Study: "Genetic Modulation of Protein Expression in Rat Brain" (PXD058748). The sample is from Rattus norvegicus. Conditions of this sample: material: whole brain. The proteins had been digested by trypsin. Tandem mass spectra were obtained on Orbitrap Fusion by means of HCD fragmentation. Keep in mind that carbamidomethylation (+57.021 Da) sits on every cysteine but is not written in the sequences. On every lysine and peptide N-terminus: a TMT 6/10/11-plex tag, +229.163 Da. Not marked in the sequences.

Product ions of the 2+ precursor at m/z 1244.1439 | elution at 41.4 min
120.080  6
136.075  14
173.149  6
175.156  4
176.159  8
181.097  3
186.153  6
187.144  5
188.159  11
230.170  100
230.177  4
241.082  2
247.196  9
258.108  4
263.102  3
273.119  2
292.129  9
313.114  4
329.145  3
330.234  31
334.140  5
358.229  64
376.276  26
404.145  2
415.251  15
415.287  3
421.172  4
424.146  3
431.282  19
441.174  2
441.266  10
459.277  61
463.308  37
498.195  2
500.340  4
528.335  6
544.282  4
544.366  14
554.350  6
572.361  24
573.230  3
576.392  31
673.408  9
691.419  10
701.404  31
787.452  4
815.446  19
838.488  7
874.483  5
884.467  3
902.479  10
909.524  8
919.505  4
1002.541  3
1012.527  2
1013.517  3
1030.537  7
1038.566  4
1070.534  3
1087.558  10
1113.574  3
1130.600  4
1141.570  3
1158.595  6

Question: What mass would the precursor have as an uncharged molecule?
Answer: The expression (m/z − 1.00728) × 2 evaluates to 2486.273 Da.

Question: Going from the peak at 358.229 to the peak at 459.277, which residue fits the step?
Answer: The difference is 101.048, which corresponds to threonine (T), residue mass 101.048.

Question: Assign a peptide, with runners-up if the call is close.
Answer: QTIENSQGAYQEAFDISK
Chance of being right: 0.99

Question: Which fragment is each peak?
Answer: {"120.080": "immonium F", "136.075": "immonium Y", "230.170": "whole tag", "258.108": "internal-QE", "263.102": "internal-FD", "273.119": "internal-SQG", "292.129": "internal-YQ", "329.145": "internal-QEA", "330.234": "a1", "334.140": "internal-AFD", "358.229": "b1", "376.276": "y1", "421.172": "internal-YQE", "431.282": "a2", "441.266": "b2-H2O", "459.277": "b2", "463.308": "y2", "544.366": "a3", "554.350": "b3-H2O", "572.361": "b3", "576.392": "y3", "673.408": "y4-H2O", "691.419": "y4", "701.404": "b4", "787.452": "a5", "815.446": "b5", "838.488": "y5", "874.483": "a6", "884.467": "b6-H2O", "902.479": "b6", "909.524": "y6", "1002.541": "a7", "1012.527": "b7-H2O", "1013.517": "b7-NH3", "1030.537": "b7", "1038.566": "y7", "1070.534": "b8-NH3", "1087.558": "b8", "1130.600": "a9", "1141.570": "b9-NH3", "1158.595": "b9"}

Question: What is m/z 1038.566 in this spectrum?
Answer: The ion y7 accounts for m/z 1038.566: the last 7 residues (EAFDISK), charge 1+.